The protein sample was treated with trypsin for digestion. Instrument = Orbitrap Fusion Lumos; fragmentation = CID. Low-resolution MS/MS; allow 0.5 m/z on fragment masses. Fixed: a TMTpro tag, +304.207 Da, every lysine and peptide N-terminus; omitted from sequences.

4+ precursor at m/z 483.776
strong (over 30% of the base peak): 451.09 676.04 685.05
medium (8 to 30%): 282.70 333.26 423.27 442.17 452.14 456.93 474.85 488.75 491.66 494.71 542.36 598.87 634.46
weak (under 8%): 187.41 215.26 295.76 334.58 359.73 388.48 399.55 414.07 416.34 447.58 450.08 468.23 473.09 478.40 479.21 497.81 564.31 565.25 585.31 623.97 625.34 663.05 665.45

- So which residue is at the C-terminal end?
  Lysine, symbol K.

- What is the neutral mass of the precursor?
  Applying (m/z − 1.00728) × 4 yields 1931.075 Da.

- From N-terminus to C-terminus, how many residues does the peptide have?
  Peptide length = 11 residues.

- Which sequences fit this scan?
  HPEHYDLATLK - 99%

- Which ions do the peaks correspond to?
  451.09 is y1, 676.04 is b9-H2O 2+, 685.05 is b9 2+, 634.46 is b8 2+, 456.93 is b9 3+, 452.14 is y1 M+1, 542.36 is b6 2+, 282.70 is y2 2+, 333.26 is y3 2+, 423.27 is b8 3+, 494.71 is b10 3+, 442.17 is b1, 598.87 is b7 2+, 497.81 is y10 3+, 623.97 is y8-H2O 2+, 334.58 is b3 2+, 665.45 is y3